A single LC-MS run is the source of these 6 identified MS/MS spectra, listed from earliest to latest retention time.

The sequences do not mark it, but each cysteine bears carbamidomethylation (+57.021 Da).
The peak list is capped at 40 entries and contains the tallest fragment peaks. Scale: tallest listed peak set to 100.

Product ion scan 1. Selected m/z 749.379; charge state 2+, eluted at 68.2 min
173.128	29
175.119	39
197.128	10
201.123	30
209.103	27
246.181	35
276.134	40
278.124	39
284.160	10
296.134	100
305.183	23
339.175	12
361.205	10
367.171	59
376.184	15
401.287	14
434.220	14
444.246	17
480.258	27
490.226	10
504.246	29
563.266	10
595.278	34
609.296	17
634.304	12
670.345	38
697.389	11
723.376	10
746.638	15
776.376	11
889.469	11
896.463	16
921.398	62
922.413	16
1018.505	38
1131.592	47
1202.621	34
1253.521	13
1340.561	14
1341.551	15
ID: SAHALELAAAEESAK
Assignment confidence: 99%
Peak assignments: y_3 (305.18), y_4 (434.22), y_5 (563.27), y_6 (634.30), y_8 (776.38), y_9 (889.47), y_10 (1018.51), y_11 (1131.59), y_12 (1202.62), y_13++ (670.35), b_3 (296.13), b_4 (367.17), b_5 (480.26), b_6 (609.30), y_2-NH3 (201.12), b_3-H2O (278.12), a_4 (339.18), internal AH (209.10)

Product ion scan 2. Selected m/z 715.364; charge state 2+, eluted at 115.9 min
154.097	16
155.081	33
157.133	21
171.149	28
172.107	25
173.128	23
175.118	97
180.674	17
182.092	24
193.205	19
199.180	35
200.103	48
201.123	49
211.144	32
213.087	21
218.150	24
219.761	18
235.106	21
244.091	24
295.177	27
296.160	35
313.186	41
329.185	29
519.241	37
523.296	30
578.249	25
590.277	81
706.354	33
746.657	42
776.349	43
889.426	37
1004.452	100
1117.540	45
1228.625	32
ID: QALLDLADAGDEAK
Assignment confidence: 99%
Peak assignments: y_2 (218.15), y_5 (519.24), y_6 (590.28), y_8 (776.35), y_9 (889.43), y_10 (1004.45), y_11 (1117.54), b_2 (200.10), b_3 (313.19), y_2-NH3 (201.12), y_3-H2O (329.19), b_2-H2O (182.09), b_3-H2O (295.18), b_3-NH3 (296.16), a_2 (172.11), parent-H2O++ (706.35), internal DAG (244.09)

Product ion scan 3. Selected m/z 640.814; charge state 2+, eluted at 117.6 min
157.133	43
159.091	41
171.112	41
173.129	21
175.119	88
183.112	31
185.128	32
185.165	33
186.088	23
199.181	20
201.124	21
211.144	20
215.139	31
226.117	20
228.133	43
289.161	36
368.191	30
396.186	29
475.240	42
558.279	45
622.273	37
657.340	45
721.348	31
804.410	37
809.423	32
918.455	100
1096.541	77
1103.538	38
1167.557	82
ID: LGGANFVM[Oxidation]WGGR
Assignment confidence: 99%
Peak assignments: y_1 (175.12), y_3 (289.16), y_4 (475.24), y_5 (622.27), y_6 (721.35), b_2 (171.11), b_3 (228.13), y_5-CH4SO (558.28), y_6-CH4SO (657.34), y_7-CH4SO (804.41), y_8-CH4SO (918.46), y_11-CH4SO (1103.54), b_5-NH3 (396.19), internal AN (186.09), immonium W (159.09)

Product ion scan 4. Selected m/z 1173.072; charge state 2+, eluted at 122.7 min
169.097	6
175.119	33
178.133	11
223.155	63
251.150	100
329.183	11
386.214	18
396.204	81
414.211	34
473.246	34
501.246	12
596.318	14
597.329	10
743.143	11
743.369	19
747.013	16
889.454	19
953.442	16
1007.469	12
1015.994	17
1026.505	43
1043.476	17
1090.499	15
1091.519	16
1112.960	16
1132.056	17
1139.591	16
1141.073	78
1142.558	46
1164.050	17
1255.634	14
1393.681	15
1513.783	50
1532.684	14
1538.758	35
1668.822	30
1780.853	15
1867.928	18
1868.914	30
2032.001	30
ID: HLYSLEANDVIHSM[Oxidation]VFSPNR
Assignment confidence: 99%
Peak assignments: y_1 (175.12), y_3 (386.21), y_4 (473.25), y_8 (953.44), y_9 (1090.50), b_2 (251.15), b_3 (414.21), b_4 (501.25), b_6 (743.37), b_9 (1043.48), b_10 (1142.56), b_11 (1255.63), y_8-CH4SO (889.45), y_9-CH4SO (1026.51), y_10-CH4SO (1139.59), y_14-CH4SO (1538.76), y_17-CH4SO (1867.93), b_3-H2O (396.20), b_5-H2O (596.32), a_2 (223.16), parent-CH4SO++ (1141.07), parent-H2O++ (1164.05)

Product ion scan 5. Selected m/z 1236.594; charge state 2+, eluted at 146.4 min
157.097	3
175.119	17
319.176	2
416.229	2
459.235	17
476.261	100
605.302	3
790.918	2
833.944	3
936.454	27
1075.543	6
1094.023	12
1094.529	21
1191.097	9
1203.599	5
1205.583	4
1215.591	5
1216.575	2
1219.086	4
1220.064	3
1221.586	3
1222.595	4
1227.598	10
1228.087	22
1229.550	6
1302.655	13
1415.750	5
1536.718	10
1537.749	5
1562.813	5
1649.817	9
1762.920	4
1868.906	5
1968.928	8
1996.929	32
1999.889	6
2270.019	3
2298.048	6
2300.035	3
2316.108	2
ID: GVESCCLSFIVQRPAYEPGFR
Assignment confidence: 90%
Peak assignments: y_1 (175.12), y_4 (476.26), y_5 (605.30), y_8 (936.45), y_14++ (833.94), y_18++ (1094.02), y_19 (2316.11), b_2 (157.10), b_13 (1536.72), b_17 (1996.93), b_20 (2298.05), y_4-NH3 (459.24), y_9-NH3 (1075.54), y_10-NH3 (1203.60), y_11-NH3 (1302.66), y_12-NH3 (1415.75), y_13-NH3 (1562.81), y_14-NH3 (1649.82), y_15-NH3 (1762.92), a_17 (1968.93), parent-H2O++ (1227.60), parent-NH3++ (1228.09), y_18++ 13C (1094.53)

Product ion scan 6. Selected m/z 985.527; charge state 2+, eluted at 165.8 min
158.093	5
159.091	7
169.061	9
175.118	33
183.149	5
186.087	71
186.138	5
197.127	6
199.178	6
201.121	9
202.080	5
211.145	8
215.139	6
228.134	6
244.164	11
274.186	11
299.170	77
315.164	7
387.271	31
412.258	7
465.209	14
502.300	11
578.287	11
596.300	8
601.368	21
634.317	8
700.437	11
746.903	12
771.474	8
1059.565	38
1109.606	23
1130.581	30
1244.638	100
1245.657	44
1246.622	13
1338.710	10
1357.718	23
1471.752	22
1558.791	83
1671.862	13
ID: GQLISNINACQAVVDIVR
Assignment confidence: 99%
Peak assignments: y_1 (175.12), y_2 (274.19), y_3 (387.27), y_4 (502.30), y_5 (601.37), y_6 (700.44), y_7 (771.47), y_9 (1059.57), y_10 (1130.58), y_11 (1244.64), y_12 (1357.72), y_13 (1471.75), y_14 (1558.79), y_15 (1671.86), b_2 (186.09), b_3 (299.17), b_4 (412.26), b_2-NH3 (169.06), b_6-NH3 (596.30), a_2 (158.09), internal IS (201.12), internal SN (202.08), internal NI (228.13), internal ISN (315.16)

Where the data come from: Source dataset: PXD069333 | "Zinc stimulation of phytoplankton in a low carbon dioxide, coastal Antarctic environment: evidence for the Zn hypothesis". Proteins were subjected to digestion with trypsin. Data acquired on Orbitrap Fusion.